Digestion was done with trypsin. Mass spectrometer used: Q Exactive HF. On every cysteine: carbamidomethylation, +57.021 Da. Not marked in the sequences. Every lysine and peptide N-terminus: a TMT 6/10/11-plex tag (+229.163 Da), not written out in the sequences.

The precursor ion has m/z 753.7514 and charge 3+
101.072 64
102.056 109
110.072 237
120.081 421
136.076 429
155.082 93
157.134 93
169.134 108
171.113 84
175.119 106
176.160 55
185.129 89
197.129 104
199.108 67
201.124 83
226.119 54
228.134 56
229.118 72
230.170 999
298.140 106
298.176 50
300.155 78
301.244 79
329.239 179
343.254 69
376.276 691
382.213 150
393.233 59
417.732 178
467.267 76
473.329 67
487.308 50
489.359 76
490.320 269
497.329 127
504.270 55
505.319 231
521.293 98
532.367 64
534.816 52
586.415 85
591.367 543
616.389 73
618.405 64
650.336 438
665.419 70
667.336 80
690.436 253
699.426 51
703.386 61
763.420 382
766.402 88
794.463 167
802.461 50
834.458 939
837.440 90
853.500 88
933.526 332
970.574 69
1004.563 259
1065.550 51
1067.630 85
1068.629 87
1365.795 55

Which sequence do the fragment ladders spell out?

The precursor at m/z 753.7514 with charge 3+ has a neutral mass of 2258.232 Da.

y ions, from the C-terminus, starting at water plus a proton (19.018):
y1 376.276: +357.258 = K(+229.16)
y2 490.320: +114.044 = N
y3 591.367: +101.047 = T
y4 690.436: +99.069 = V
y5 853.500: +163.064 = Y
From the last y ion up to MH+: 1405.74 = an open gap

b series, N-terminal residue first, counted from a proton (1.007):
b1 393.233: +392.226 = Y with the terminal +229.16
b2 521.293: +128.060 = Q
b3 650.336: +129.043 = E
b4 763.420: +113.084 = L/I
b5 834.458: +71.038 = A
b6 933.526: +99.068 = V
b7 1004.563: +71.037 = A

The complement of y 853.500 lies 402.18 from b 1004.563: an open gap

So far the sequence reads YQELAVA<402.18>YVTNK, with masses in place of the unread parts. I and L are not distinguished.

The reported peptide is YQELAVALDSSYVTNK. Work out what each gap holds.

402.18 = LDSS (calculated 402.175)
Total: 2258.220 Da calculated, 2258.232 Da from the precursor.

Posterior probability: 99%
Fragment assignments:
- imm. Q, 101.072
- imm. E, 102.056
- imm. Y, 136.076
- int. LA-CO, 157.134
- int. AV, 171.113
- int. LA, 185.129
- int. VT, 201.124
- int. LD, 229.118
- intact tag, 230.170
- int. ALD, 300.155
- y1, 376.276
- b1, 393.233
- y2, 490.320
- b2-NH3, 504.270
- b2, 521.293
- y3, 591.367
- b3, 650.336
- y4, 690.436
- b4, 763.420
- b5, 834.458
- y5, 853.500
- b6, 933.526
- b7, 1004.563